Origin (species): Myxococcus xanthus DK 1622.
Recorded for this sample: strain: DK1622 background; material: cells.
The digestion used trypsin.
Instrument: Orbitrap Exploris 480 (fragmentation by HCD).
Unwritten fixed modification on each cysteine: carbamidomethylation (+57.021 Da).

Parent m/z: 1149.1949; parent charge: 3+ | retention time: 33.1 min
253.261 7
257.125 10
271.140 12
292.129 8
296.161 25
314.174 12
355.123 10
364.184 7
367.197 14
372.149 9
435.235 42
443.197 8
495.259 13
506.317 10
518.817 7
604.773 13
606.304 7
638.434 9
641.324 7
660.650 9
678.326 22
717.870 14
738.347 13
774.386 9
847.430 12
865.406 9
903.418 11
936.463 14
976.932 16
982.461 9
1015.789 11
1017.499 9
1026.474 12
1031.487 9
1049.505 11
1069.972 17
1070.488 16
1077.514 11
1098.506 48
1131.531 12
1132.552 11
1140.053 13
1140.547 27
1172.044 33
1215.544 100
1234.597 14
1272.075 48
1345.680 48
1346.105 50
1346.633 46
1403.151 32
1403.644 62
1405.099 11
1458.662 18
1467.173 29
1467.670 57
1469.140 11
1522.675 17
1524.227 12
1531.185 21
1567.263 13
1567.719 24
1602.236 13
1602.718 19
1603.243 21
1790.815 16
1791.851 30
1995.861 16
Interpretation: EIAAQQDFISFGSVNCEDLICVRDQDYPR
How sure: confident
Mods: only the fixed ones
Theoretical neutral mass: 3444.5715 Da
Precursor mass error: -2.5 ppm
Explained intensity: 56%
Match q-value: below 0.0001
Protein match: Adventurous gliding motility protein AgmO (agmO, Q1D9B6)
Organism: Myxococcus xanthus
Measured neutral mass: 3444.563 Da
Interpreted peaks: int. QQ 257.125 | int. AAQ 271.140 | int. SFG 292.129 | b3-H2O 296.161 | b3 314.174 | b4-H2O 367.197 | y3 435.235 | b5-H2O 495.259 | y9^2 604.773 | b6 641.324 | y5 678.326 | y11^2 717.870 | b7-H2O 738.347 | b8 903.418 | y15^2 976.932 | y16^2 1026.474 | y8-NH3 1031.487 | y17^2 1069.972 | y18^2 1098.506 | y19^2 1172.044 | y20^2 1215.544 | y21^2 1272.075 | y23^2 1403.151 | y23^2+i 1403.644 | y24-NH3^2 1458.662 | y24^2 1467.173 | y24^2+i 1467.670 | y25-NH3^2 1522.675 | y25^2 1531.185 | y27^2 1602.236